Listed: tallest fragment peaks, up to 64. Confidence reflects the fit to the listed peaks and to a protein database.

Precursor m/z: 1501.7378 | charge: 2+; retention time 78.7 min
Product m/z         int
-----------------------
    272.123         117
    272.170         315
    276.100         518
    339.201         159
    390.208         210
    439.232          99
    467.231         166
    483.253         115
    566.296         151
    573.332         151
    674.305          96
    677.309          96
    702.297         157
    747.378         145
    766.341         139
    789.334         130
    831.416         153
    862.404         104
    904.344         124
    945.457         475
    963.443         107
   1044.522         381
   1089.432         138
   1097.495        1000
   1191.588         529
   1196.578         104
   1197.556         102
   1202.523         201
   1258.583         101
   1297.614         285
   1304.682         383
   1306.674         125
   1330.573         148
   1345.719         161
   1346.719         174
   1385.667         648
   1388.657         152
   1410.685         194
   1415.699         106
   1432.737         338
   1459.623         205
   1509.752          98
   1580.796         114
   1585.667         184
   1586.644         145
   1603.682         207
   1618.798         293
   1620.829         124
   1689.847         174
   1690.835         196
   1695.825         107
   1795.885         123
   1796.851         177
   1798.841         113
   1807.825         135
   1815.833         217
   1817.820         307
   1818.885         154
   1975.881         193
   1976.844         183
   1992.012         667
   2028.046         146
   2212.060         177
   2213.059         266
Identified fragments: 390.21 y3, 766.34 y6, 1097.50 y9, 1196.58 y10, 1297.61 y11, 1410.69 y12, 1509.75 y13, 1580.80 y14, 1695.83 y15, 1796.85 y16, 2213.06 y20, 677.31 b6, 272.12 internal-AEA
Hits:
  EIAEAYLGYPVTN(deam)AVITVPAYFNDSQR (35%)
  EIAEAYLGYPVTNAVITVPAYFNDSQR isolated at M+1 (30%)
The extra dalton could be deamidation or an isotope peak.

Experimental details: The sample under study is from Homo sapiens. Experimental condition: material: saliva. Protease used: trypsin. Acquired on Q Exactive with HCD.